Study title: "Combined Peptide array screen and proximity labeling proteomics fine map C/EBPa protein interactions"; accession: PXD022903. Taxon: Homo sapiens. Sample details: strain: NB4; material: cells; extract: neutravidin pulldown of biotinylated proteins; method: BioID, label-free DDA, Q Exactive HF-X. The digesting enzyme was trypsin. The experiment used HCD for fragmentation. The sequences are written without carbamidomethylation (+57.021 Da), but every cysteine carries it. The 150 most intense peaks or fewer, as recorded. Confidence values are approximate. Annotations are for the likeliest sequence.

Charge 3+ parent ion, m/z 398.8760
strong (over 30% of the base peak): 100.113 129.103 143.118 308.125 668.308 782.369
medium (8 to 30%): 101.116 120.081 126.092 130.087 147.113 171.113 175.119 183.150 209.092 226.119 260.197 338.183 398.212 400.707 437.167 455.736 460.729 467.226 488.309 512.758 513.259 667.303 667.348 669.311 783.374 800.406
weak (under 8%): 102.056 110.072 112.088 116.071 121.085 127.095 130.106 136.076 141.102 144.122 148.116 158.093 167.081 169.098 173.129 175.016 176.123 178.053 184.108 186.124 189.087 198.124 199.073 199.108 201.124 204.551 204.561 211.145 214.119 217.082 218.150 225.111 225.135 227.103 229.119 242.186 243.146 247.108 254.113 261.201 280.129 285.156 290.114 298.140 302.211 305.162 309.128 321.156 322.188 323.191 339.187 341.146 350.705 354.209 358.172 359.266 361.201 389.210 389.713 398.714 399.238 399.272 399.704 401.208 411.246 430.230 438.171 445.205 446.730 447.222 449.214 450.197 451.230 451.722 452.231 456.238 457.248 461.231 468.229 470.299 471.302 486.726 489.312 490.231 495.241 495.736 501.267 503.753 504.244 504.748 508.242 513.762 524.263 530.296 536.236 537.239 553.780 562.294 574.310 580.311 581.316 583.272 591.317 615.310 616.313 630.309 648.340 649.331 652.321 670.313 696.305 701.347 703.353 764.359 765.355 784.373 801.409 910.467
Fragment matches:
175.119,y1 +R
338.183,y2 +Y
467.226,y3 +E
580.311,y4 +L
667.348,y5 +S
782.369,y6 +D
910.467,y7 +K
455.736,y7 2+
512.758,y8 2+ +N
562.294,y9 2+ +V
171.113,b2 +AV
285.156,b3 +N
615.310,b6 +KDS
158.093,y1-NH3
321.156,y2-NH3
449.214,y3-H2O
450.197,y3-NH3
225.111,y3-H2O 2+
649.331,y5-H2O
764.359,y6-H2O
446.730,y7-H2O 2+
447.222,y7-NH3 2+
503.753,y8-H2O 2+
504.244,y8-NH3 2+
553.780,y9-NH3 2+
198.124,b4-H2O 2+
143.118,a2
358.172,NKD internal
445.205,NKDS internal
102.056,E immonium
112.088,R-NH3 immonium
136.076,Y immonium
144.122,a2 13C
176.123,y1 13C
339.187,y2 13C
456.238,y7 2+ 13C
468.229,y3 13C
504.748,y8-NH3 2+ 13C
513.259,y8 2+ 13C
513.762,y8 2+ 13C2
581.316,y4 13C
616.313,b6 13C
783.374,y6 13C
784.373,y6 13C2
Top candidate: AVNKDSLEYR
Confidence: 0.99
Other candidates: none
Modified residues: none | Molecular formula: C51H83N15O18 | Calculated mass: 1193.6041 Da | From protein: CCAAT/enhancer-binding protein epsilon (CEBPE, Q15744) | Taxon: Homo sapiens | Measured neutral mass: 1193.606 Da | Stretches of unproven order: none